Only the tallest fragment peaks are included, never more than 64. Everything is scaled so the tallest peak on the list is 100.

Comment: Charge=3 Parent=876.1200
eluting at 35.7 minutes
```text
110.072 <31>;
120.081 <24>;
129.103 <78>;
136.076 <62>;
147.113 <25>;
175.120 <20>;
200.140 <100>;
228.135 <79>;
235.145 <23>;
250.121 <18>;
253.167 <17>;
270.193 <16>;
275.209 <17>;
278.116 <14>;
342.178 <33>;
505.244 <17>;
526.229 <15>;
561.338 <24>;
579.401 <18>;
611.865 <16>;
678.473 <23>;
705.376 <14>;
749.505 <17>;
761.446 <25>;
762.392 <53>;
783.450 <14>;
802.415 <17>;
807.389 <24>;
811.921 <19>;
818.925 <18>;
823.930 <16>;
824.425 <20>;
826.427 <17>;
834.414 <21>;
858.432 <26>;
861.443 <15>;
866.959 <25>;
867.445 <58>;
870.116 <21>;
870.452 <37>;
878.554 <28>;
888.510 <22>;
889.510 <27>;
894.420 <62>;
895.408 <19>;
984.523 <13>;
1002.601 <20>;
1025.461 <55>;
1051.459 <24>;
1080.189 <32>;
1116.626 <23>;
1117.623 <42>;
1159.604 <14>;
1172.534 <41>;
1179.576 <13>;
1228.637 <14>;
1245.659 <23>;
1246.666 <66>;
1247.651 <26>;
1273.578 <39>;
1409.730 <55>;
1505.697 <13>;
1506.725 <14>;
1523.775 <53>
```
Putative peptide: LRPLVVAEKDTMTFMSSEESSIR (prob. 99%)
Chemical formula: C112H188N30O38S2 | Precursor mass error: +9.1 ppm | Bond coverage: 13 of 22 | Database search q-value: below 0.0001 | From protein: Glutamate synthase, amidotransferase subunit, putative (DVU_1822, Q72B17) | Organism: Nitratidesulfovibrio vulgaris
Fragment assignments: 120.081 is immonium F, 175.120 is y1+, 253.167 is b2-NH3+, 270.193 is b2+, 561.338 is b10++, 579.401 is b5+, 611.865 is b11++, 678.473 is b6+, 749.505 is b7+, 807.389 is y7+, 866.959 is b15++, 870.116 is p-H2O+++, 870.452 is p-NH3+++, 878.554 is b8+, 894.420 is y8+, 1025.461 is y9+, 1172.534 is y10+, 1273.578 is y11+

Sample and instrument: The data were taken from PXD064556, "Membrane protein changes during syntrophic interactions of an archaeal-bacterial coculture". Species in the dataset: Nitratidesulfovibrio vulgaris str. Hildenborough and Methanococcus maripaludis S2. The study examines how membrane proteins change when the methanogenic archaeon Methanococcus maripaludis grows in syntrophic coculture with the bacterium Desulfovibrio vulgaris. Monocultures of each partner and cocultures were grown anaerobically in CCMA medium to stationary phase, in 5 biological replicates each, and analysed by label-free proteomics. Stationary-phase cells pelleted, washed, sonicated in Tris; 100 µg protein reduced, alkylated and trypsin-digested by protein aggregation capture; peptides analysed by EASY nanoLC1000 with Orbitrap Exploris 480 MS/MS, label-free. Conditions of this sample: material: whole cells; medium: CCMA medium, anaerobic, 37 °C; time: stationary phase. The digest was prepared with trypsin. The fragmentation method was HCD, and the measurements were made on Orbitrap Exploris 480.